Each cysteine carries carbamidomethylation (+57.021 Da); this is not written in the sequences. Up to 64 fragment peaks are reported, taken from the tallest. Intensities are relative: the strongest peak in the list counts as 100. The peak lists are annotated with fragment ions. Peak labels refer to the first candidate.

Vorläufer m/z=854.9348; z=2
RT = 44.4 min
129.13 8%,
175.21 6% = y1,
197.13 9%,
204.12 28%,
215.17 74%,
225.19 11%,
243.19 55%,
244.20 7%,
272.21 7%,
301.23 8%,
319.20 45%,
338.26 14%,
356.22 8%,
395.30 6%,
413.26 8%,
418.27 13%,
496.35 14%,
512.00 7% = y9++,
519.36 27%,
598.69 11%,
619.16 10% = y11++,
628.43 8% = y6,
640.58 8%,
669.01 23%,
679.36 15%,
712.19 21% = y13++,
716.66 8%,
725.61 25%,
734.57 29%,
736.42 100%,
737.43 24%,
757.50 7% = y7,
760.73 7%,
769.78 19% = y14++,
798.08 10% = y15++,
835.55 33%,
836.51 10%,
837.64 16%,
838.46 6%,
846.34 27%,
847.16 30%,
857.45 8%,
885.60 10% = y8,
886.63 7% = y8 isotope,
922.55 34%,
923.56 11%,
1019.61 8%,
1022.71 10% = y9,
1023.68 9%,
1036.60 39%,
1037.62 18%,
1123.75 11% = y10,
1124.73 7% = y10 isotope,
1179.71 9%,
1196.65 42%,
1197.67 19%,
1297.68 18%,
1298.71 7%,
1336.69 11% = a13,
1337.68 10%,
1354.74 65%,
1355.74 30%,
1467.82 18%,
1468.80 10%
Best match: NGDGELTHQEAVLAVR
Confidence in the match: 0.90
Modifications: none; Elemental formula: C71H117N23O26; Theoretical neutral mass: 1707.8540 Da; Precursor error: +0.6 ppm; Bond coverage: 10 of 15; From protein: Calmodulin (TGME49_305050, A0A125YT26); Position in protein: 18-33; Observed mass: 1707.855 Da; Stretches of unproven order: G4-E5, A11-V15

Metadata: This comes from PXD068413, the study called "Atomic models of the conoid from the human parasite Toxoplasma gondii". Organism: Toxoplasma gondii. Cryo-EM structures of the Toxoplasma gondii conoid complexes were determined and conoid proteins identified. Proteomics of isolated conoid preparations (gel-separated, pooled sections) supported protein identification; a single run is deposited. Protease used: trypsin. For these measurements the instrument was Orbitrap Eclipse. Fragments were measured at unit resolution, so match them within 0.5 m/z.